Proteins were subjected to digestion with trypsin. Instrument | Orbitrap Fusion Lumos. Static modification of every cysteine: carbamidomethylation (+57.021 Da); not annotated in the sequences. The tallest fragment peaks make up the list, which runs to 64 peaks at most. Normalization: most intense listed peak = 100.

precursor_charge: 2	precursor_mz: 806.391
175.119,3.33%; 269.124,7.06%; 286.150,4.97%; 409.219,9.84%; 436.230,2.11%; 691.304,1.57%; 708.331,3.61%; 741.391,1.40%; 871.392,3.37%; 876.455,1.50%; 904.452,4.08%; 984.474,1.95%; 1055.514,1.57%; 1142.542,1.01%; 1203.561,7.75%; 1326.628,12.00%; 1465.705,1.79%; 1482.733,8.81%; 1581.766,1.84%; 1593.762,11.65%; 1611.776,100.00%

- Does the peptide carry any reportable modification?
  No reportable modification.

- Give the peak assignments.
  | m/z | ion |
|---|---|
| 175.119 | y1 +R |
| 409.219 | y3 +SF |
| 708.331 | y6 +PSD |
| 871.392 | y7 +Y |
| 984.474 | y8 +I |
| 1055.514 | y9 +A |
| 1142.542 | y10 +S |
| 1326.628 | y12 +PS |
| 1482.733 | y13 +R |
| 286.150 | b2 +ER |
| 741.391 | b7 |
| 904.452 | b8 +Y |
| 1203.561 | b11 +PSD |
| 691.304 | y6-NH3 |
| 1465.705 | y13-NH3 |
| 269.124 | b2-NH3 |
| 876.455 | a8 |
| 1611.776 | parent |

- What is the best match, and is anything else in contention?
  ERPSSAIYPSDSFR (confidence 0.99)

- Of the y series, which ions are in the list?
  y1, y3, y6, y7, y8, y9, y10, y12 and y13.

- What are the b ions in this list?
  b2, b7, b8 and b11.